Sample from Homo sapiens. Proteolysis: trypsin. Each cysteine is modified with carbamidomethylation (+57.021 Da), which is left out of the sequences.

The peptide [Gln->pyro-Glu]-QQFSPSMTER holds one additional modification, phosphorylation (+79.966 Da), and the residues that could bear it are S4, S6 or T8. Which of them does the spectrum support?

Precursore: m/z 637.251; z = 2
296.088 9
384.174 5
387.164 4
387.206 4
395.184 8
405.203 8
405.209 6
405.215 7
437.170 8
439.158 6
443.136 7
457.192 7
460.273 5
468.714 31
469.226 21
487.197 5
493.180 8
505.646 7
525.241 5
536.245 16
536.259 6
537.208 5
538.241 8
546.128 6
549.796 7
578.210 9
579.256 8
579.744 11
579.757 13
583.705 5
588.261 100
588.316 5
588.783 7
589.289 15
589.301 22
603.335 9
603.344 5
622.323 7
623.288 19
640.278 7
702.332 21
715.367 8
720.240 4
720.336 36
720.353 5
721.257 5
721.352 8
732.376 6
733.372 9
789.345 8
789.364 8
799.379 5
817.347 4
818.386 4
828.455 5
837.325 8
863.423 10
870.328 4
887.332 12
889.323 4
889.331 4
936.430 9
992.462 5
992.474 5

The ions y5 at 623.288 and y6 at 720.336 fit S4 and not S6. S4 fits y4 at 536.245, y5 at 623.288 and y6 at 720.336; the alternative, T8, fails to. The peptide is [Gln->pyro-Glu]-QQFS[Phospho]PSMTER; the site is S4.

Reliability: near certain
Interpreted peaks: 588.261 -> precursor-98^2 | 720.336 -> y6 | 468.714 -> y8-98^2 | 702.332 -> y6-18 | 623.288 -> y5 | 536.245 -> y4 | 887.332 -> y7 | 936.430 -> y8-98 | 789.364 -> y7-98 | 395.184 -> y7-98^2 | 443.136 -> int QFS[Phospho] | 640.278 -> b6-98 | 405.209 -> y3 | 387.164 -> b3 | 720.240 -> b6-18